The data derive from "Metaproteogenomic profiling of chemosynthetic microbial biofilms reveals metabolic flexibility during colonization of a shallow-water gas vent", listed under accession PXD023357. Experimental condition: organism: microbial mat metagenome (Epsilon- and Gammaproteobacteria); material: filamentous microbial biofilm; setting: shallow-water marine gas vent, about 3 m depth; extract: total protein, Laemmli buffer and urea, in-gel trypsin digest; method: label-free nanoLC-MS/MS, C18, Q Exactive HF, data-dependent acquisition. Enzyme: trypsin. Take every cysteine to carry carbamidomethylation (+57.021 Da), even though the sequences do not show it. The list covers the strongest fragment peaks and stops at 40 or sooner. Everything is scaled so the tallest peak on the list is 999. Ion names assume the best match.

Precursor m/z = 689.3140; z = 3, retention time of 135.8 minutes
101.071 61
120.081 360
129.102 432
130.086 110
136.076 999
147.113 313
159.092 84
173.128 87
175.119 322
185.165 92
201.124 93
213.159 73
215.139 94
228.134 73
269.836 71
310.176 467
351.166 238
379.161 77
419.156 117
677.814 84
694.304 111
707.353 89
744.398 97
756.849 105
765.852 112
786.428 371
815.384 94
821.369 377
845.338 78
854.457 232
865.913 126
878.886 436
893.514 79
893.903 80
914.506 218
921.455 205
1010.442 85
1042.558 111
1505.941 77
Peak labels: 147.113 -> y1 +K, 310.176 -> y2 +Y, 765.852 -> y13++, 815.384 -> y14++ +V, 865.913 -> y15++ +T, 129.102 -> y1-H2O, 130.086 -> y1-NH3, 694.304 -> y6-H2O, 756.849 -> y13-H2O++, 419.156 -> b4-H2O, 136.076 -> Y immonium
Candidate peptides:
- DGYTVPTLINLETGEDYK, carrying a calcium ion in place of two protons (+37.947 Da) at an undetermined site (about even, 40%)
Observed mass: 2064.920 Da